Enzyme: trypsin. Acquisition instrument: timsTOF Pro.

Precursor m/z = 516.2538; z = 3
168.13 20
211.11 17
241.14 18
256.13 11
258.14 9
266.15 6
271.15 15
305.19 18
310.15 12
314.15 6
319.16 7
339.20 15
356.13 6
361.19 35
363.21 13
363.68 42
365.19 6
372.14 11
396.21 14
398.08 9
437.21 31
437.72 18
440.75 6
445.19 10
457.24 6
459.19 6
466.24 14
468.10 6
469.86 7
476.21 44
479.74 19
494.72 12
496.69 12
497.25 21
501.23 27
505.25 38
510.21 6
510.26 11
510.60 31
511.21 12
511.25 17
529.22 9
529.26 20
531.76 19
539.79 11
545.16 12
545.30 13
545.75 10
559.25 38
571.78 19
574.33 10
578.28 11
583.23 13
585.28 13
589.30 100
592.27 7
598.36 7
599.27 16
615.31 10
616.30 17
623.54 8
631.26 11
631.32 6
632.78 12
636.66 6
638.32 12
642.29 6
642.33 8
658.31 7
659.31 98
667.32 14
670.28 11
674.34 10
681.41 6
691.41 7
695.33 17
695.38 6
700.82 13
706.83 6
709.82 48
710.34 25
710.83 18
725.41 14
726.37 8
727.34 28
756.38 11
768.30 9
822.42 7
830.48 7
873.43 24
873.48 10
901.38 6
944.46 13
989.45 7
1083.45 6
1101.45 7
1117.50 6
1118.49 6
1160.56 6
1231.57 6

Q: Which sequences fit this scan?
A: KTSLEDFHLDEGR (99%)

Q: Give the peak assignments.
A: 271.15 is b_5-H2O++ | 361.19 is y_3+ | 363.68 is y_6++ | 437.21 is y_7++ | 459.19 is y_4-NH3+ | 476.21 is y_4+ | 479.74 is b_8++ | 494.72 is y_8++ | 510.26 is precursor-H2O+++ | 559.25 is y_9++ | 585.28 is b_10-NH3++ | 589.30 is y_5+ | 658.31 is b_11++ | 659.31 is y_11++ | 674.34 is b_6+ | 700.82 is y_12-H2O++ | 873.43 is y_7+ | 1117.50 is y_9+

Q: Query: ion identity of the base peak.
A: m/z 589.30 is identified as y_5+, representing the last 5 residues (LDEGR), charge 1+.

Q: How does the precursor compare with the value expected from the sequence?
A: A theoretical m/z of 516.2547 puts the error at -1.8 ppm.

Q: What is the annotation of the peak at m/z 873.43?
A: The peak at m/z 873.43 is y_7+: the last 7 residues (FHLDEGR), charge 1+.